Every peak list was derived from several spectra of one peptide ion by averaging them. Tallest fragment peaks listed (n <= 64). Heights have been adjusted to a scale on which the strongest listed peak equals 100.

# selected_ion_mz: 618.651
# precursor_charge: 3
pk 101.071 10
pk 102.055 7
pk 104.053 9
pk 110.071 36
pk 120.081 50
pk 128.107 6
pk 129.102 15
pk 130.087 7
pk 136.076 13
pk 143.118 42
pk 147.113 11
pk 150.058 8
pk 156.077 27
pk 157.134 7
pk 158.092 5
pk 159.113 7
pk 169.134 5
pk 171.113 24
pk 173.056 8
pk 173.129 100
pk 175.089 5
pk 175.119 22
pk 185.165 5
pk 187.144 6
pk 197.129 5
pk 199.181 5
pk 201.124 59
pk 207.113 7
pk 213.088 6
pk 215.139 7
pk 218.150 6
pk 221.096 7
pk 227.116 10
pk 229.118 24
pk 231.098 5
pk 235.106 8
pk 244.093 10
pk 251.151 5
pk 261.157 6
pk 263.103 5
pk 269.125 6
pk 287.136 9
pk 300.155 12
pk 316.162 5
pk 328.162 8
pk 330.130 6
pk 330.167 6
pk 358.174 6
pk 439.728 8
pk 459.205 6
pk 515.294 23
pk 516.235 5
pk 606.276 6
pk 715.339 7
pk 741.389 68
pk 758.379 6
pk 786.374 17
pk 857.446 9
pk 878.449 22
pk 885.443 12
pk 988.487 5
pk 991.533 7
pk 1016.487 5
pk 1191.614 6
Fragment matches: 175.119 y1; 515.294 y5; 741.389 y7; 878.449 y8; 439.728 y8²⁺; 991.533 y9; 1191.614 y11; 201.124 b2; 158.092 y1-NH3; 173.129 a2; 169.134 internal PV-CO; 197.129 internal PV; 207.113 internal FS-CO; 229.118 internal VE; 235.106 internal FS; 251.151 internal IH; 300.155 internal VEA; 330.130 internal EAE; 102.055 imm E; 110.071 imm H; 120.081 imm F
ID: TVFSVEAEIHPEPVSGR
Match confidence: fairly high
Mods: none | Chemical formula: C82H128N22O27 | Protein: Fe(3+) dicitrate transport ATP-binding protein FecE (fecE, P15031) | Protein positions: 233-249 | Protein's organism: Escherichia coli | Order not fixed by the main ion series: T1-V2, F3-E6, A7-E8, P11-E12, P13-G16

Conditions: The biological material was derived from Escherichia coli. Fragmentation type: HCD.